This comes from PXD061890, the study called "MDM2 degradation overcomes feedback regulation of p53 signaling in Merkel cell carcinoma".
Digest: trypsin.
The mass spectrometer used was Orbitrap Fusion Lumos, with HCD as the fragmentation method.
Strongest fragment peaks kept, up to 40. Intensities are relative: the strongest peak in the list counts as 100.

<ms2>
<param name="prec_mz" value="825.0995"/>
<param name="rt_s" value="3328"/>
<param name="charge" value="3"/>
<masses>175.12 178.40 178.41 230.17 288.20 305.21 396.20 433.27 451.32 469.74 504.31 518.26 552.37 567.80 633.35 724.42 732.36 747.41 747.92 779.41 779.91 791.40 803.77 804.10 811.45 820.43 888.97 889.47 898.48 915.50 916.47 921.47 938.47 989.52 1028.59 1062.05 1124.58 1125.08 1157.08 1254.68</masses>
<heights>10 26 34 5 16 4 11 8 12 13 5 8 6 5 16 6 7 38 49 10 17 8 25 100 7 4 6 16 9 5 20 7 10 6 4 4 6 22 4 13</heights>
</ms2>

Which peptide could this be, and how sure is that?
[+304.2071]-QAEPADM[+15.9949]RPEIWIAQELR
Confidence in the match: 99%

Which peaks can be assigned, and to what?
747.92 -> y12-CH4SO^2 iso1 | 747.41 -> y12-CH4SO^2 | 803.77 -> precursor-CH4SO^3 | 916.47 -> b6 | 779.91 -> y12^2 iso1 | 288.20 -> y2 | 633.35 -> b3 | 1254.68 -> y10 | 175.12 -> y1 | 779.41 -> y12^2 | 898.48 -> y7-NH3 | 433.27 -> b1 | 504.31 -> b2 | 915.50 -> y7 | 1028.59 -> y8 | 305.21 -> intact tag

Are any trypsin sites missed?
Missed cleavages: none.

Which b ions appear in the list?
b1, b2, b3 and b6.